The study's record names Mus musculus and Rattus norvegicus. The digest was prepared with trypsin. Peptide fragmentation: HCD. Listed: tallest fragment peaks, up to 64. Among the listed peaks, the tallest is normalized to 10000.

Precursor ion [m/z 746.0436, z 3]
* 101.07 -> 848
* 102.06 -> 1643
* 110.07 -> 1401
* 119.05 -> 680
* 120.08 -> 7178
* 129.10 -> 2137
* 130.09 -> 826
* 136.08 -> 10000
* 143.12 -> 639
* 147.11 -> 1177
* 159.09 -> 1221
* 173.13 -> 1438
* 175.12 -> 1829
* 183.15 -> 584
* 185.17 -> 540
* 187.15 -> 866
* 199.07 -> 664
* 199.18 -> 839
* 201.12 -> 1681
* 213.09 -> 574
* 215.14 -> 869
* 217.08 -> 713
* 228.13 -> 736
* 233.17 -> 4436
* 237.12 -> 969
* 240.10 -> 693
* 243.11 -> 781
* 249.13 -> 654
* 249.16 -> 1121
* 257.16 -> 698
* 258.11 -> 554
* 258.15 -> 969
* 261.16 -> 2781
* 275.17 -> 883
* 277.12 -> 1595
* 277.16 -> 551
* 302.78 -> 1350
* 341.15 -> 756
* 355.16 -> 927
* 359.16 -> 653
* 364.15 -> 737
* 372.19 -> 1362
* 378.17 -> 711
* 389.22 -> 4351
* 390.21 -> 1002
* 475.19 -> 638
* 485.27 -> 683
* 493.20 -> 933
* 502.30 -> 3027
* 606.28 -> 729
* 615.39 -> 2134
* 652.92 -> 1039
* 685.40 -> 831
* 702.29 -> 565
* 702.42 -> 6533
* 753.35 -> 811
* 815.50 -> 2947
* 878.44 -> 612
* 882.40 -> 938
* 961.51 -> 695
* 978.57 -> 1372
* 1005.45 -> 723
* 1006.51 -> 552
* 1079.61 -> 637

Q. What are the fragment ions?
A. 101.07 immonium Q | 102.06 immonium E | 120.08 immonium F | 129.10 y1-H2O | 130.09 y1-NH3 | 136.08 immonium Y | 147.11 y1 | 173.13 internal IS-CO | 199.07 internal ES-H2O | 201.12 internal IS | 217.08 internal ES | 228.13 internal LN | 233.17 a2 | 243.11 internal NQ | 249.13 internal FE-CO | 249.16 internal YI-CO | 257.16 y2-H2O | 258.15 y2-NH3 | 261.16 b2 | 275.17 y2 | 277.12 internal FE | 277.16 internal YI | 364.15 internal FES | 372.19 b3-H2O | 378.17 internal FET | 389.22 y3 | 485.27 y4-NH3 | 493.20 internal FESE | 502.30 y4 | 606.28 b5 | 615.39 y5 | 685.40 y6-NH3 | 702.42 y6 | 753.35 b6 | 815.50 y7 | 978.57 y8 | 1079.61 y9

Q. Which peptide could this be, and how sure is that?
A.
#1 LFESEFETSSTYISILNQK | 99%